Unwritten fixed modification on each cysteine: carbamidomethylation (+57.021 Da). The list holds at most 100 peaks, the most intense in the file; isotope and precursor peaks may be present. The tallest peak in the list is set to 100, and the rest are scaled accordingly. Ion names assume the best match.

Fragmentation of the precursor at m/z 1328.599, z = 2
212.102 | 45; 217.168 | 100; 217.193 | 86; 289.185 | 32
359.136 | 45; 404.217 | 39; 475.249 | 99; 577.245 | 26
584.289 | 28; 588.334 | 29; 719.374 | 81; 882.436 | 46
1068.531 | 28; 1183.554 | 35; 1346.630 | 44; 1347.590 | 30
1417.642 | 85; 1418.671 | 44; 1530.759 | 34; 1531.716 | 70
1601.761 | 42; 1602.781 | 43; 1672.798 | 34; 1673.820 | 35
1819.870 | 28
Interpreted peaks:
y3: 289.185
y4: 404.217
y5: 475.249
y6: 588.334
y7: 719.374
y8: 882.436
y10: 1068.531
y11: 1183.554
y12: 1346.630
y13: 1417.642
y14: 1530.759
y15: 1601.761
y16: 1672.798
y17: 1819.870
int PN: 212.102
int PNM(+15.99): 359.136
Suggested sequence: YGEEPNM(+15.99)FAALAYDSVYMIADAAK
Posterior probability: 0.99
Elemental formula: C119H174N26O39S2 | Monoisotopic mass: 2655.1873 Da | Backbone bonds with an ion: 14 of 23 | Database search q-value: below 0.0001 | Precursor neutral mass: 2655.183 Da

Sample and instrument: organism=Streptococcus mutans serotype C. Sample conditions: material: cytoplasmic membrane; medium: Terleckyj defined medium; genotype: sfp deletion. Enzyme used for proteolysis: trypsin. Data were collected on Q Exactive HF.